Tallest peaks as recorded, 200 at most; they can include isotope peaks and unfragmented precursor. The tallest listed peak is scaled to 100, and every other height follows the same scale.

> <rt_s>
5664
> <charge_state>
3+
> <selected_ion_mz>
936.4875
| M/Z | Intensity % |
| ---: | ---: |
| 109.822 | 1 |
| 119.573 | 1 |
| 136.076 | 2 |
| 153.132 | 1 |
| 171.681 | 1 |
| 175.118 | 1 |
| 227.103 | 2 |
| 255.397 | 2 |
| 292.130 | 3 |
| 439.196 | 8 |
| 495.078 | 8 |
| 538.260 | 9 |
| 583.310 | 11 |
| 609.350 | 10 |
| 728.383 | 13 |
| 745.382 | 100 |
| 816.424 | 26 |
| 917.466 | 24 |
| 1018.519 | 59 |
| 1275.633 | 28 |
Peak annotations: [(175.118, "y_1 +R"), (745.382, "y_7"), (816.424, "y_8 +A"), (917.466, "y_9 +T"), (1018.519, "y_10 +T"), (1275.633, "y_13 +SGL"), (292.130, "b_3 +GAY"), (439.196, "b_4 +F"), (538.260, "b_5 +V"), (227.103, "int. PE"), (583.310, "int. PEVTGV"), (136.076, "imm Y")]
Suggested sequence: GAYFVVLPEVTGVAESGLTTAPGSSIER (0.90)
Modified residues: none | Molecular formula: C125H199N31O42 | Precursor error: +0.6 ppm | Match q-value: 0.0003 | Protein: Pherophorin domain-containing protein (CHLRE_14g612633v5, A0A2K3CXE4) | Organism: Chlamydomonas reinhardtii | Precursor neutral mass: 2806.441 Da

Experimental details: Sample organism: Chlamydomonas reinhardtii. The study examines how UV-B exposure changes the proteome of the green alga Chlamydomonas reinhardtii, with attention to photoprotection and light-harvesting complex proteins. Cells were exposed to UV-B or kept under a UV-B-blocking filter, both under dim white light, for 16 h, in three biological replicates each. The protein sample was treated with trypsin for digestion. Instrument of acquisition: Q Exactive HF.